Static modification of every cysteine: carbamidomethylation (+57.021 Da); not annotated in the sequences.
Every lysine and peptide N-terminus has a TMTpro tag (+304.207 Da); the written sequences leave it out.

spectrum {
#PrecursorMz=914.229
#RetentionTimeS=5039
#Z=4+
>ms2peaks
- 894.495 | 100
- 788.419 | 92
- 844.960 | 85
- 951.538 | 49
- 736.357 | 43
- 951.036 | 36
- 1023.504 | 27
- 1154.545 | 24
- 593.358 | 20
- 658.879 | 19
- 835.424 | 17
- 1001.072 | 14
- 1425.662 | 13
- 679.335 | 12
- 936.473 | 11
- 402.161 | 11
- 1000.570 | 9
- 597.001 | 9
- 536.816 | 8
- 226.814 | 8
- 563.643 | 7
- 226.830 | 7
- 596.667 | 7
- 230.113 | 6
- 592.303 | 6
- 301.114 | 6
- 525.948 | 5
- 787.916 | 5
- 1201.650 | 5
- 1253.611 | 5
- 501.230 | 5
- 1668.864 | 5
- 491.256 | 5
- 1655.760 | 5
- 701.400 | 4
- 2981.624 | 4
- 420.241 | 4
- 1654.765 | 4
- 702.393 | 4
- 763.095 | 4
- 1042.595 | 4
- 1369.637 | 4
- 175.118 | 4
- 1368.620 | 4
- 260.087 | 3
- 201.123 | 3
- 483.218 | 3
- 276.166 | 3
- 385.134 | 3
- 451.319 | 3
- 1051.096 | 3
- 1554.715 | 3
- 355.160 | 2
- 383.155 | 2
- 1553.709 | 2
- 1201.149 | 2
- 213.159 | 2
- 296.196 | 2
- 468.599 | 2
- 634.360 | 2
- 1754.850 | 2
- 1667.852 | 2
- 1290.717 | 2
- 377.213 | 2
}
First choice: DKGYLMSGDLVIVTQGDVMSTVGSTNTTR
ID confidence: 99%
Mods: only the fixed ones
Order not fixed by the main ion series: K2-Y4, G8-D9, G16-D17
Explained peaks:
175.12	y1
201.12	int VT
213.16	int LV
230.11	int TQ
260.09	int SGD
276.17	y2
301.11	int QGD
377.21	y3
402.16	int TQGD
420.24	b1
491.26	y4
536.82	b4++
592.30	y5
593.36	b5++
658.88	b6++
679.34	y6
702.39	b7++
736.36	y7
788.42	b9++
835.42	y8
844.96	b10++
894.50	b11++
936.47	y9
951.04	b12++
951.54	b12++ isotope
1000.57	b13++
1001.07	b13++ isotope
1023.50	y10
1051.10	b14++
1154.55	y11
1201.15	b17++
1201.65	b17++ isotope
1253.61	y12
1425.66	y14
1553.71	y15
1554.72	y15 isotope
1654.77	y16
1655.76	y16 isotope

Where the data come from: The peptides come from proteins digested with trypsin. The instrument in this experiment was Orbitrap Fusion Lumos.